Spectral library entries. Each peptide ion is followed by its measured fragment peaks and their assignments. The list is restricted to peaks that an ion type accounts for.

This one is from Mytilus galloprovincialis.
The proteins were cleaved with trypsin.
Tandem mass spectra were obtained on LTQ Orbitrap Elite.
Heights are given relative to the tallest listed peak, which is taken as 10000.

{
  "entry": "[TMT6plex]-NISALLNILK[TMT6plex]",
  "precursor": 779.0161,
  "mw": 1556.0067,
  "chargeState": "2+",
  "peak_mz": [230.172, 254.152, 272.162, 316.221, 341.220, 344.215, 376.278, 385.248, 412.257, 429.305, 457.300, 489.363, 516.338, 526.321, 544.332, 587.375, 597.360, 602.446, 615.370, 700.459, 716.491, 728.455, 829.574, 841.539, 927.583, 942.653, 955.582, 1013.693, 1068.661, 1100.723],
  "relInt": [10000, 364, 1118, 1691, 1083, 7599, 4037, 570, 311, 2420, 3326, 2974, 484, 521, 4098, 1675, 725, 1289, 6975, 1192, 1800, 6811, 1640, 2890, 533, 397, 4304, 863, 1087, 894],
  "annotation": ["intact tag", "internal ISA-H2O", "internal ISA", "a1", "internal LLN", "b1", "y1", "internal ISAL", "internal ALLN", "a2", "b2", "y2", "a3", "b3-H2O", "b3", "a4", "b4-H2O", "y3", "b4", "a5", "y4", "b5", "y5", "b6", "a7", "y6", "b7", "y7", "b8", "y8"]
}
Chance of being right: 99%

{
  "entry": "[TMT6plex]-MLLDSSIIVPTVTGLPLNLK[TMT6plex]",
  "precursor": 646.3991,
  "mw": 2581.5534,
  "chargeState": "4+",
  "peak_mz": [171.114, 181.099, 199.109, 376.279, 474.300, 489.365, 587.383, 603.408, 702.411, 716.487, 789.443, 813.547, 858.467, 876.475, 971.541, 989.552, 998.608],
  "relInt": [2327, 2395, 1302, 4009, 4893, 4412, 3511, 7236, 2312, 2781, 5059, 6406, 5518, 10000, 2654, 5459, 2167],
  "annotation": ["internal GL", "internal PT-H2O", "internal PT", "y1", "b2", "y2", "b3", "y3", "b4", "y4", "b5", "y5", "b6-H2O", "b6", "b7-H2O", "b7", "y17++"]
}
Chance of being right: 99%

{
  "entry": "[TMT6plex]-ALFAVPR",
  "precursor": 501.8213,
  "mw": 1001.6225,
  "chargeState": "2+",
  "peak_mz": [112.087, 120.081, 175.120, 230.172, 255.147, 272.174, 273.214, 301.209, 332.199, 354.216, 371.243, 386.300, 414.294, 442.280, 533.368, 561.364, 589.350, 604.406, 632.400, 702.433, 731.469, 1002.634],
  "relInt": [1080, 4231, 4468, 9147, 7723, 5309, 2381, 3763, 2898, 488, 807, 825, 5961, 1142, 1455, 10000, 1539, 1771, 9963, 1097, 1910, 3831],
  "annotation": ["imm(R-NH3)", "imm(F)", "y1", "intact tag", "y2-NH3", "y2", "a1", "b1", "internal LFA", "y3-NH3", "y3", "a2", "b2", "y4", "a3", "b3", "y5", "a4", "b4", "y6", "b5", "prec"]
}
Chance of being right: 99%